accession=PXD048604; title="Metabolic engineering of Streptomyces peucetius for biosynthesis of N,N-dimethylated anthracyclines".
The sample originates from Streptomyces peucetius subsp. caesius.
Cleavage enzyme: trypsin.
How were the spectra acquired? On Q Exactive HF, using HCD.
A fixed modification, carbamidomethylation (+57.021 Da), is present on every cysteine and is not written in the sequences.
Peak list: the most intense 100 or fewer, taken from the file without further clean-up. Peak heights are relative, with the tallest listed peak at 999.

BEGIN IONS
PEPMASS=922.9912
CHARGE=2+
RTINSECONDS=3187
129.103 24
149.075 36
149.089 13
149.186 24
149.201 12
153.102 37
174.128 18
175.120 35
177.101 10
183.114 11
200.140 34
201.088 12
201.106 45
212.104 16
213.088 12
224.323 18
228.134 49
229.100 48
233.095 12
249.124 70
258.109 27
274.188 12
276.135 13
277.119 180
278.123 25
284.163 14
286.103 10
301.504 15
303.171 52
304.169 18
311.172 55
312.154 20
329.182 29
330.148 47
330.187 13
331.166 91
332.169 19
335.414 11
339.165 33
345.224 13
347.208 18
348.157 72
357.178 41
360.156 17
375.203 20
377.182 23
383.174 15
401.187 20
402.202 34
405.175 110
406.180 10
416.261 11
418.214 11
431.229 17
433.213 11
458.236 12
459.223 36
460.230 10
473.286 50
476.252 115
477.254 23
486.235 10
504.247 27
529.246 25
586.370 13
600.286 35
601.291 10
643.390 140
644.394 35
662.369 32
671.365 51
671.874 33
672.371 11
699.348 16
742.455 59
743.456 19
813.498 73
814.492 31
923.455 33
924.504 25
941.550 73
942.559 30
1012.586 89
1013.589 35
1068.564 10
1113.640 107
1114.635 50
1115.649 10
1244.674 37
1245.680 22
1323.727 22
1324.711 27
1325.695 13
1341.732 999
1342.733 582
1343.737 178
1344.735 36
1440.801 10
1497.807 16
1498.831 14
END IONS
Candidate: FEAGVPMTAQAVGLGAAVR - 0.99
PTMs: none
Theoretical neutral mass: 1843.9615 Da
Precursor error: +3.5 ppm
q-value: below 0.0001
Fragment assignments:
175.12: y1
274.19: y2
345.22: y3
416.26: y4
473.29: y5
586.37: y6
643.39: y7
742.46: y8
813.50: y9
941.55: y10
1012.59: y11
1113.64: y12
1244.67: y13
1341.73: y14
671.37: y14++
1440.80: y15
1497.81: y16
277.12: b2
348.16: b3
405.18: b4
504.25: b5
1323.73: y14-H2O
1324.71: y14-NH3
662.37: y14-H2O++
330.15: b3-H2O
486.24: b5-H2O
249.12: a2
377.18: a4
476.25: a5
201.09: int. EA
201.11: int. PM-CO
228.13: int. AGV
229.10: int. PM
233.10: int. MT
258.11: int. EAG
357.18: int. EAGV
401.19: int. PMTA
529.25: int. PMTAQ
600.29: int. PMTAQA
278.12: b2 isotope
406.18: b4 isotope
477.25: a5 isotope
601.29: int. PMTAQA isotope
644.39: y7 isotope
743.46: y8 isotope
942.56: y10 isotope
1013.59: y11 isotope
1114.64: y12 isotope
1245.68: y13 isotope
1342.73: y14 isotope
1343.74: y14 2nd isotope
1344.74: y14 3rd isotope